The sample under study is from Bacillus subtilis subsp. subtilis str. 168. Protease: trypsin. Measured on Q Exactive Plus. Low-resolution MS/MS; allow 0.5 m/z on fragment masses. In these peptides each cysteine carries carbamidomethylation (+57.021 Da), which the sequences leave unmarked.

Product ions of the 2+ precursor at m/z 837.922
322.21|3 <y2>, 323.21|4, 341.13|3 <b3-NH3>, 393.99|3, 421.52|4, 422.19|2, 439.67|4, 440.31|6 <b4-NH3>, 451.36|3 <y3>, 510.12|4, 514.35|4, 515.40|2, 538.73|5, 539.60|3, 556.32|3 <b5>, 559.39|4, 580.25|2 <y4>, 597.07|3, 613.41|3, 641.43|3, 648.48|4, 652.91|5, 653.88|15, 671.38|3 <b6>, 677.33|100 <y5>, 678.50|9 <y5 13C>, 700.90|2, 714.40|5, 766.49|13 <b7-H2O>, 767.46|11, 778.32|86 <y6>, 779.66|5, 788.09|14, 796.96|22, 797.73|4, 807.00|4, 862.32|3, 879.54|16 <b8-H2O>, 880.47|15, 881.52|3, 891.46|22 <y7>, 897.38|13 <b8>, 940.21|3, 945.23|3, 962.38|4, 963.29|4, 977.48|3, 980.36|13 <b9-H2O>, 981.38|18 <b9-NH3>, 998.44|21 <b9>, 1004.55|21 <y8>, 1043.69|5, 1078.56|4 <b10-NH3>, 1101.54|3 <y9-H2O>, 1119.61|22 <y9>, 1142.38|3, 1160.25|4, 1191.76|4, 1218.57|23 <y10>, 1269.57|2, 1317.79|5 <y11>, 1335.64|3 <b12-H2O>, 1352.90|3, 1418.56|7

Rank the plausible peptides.
QQTVVDLLTPEEM(+15.99)R
How sure: 0.99
Other possibilities: n/a

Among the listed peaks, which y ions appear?
y2, y3, y4, y5, y6, y7, y8, y9, y10 and y11.

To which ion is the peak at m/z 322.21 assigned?
What appears at m/z 322.21 is y2, namely the last 2 residues (MR), charge 1+.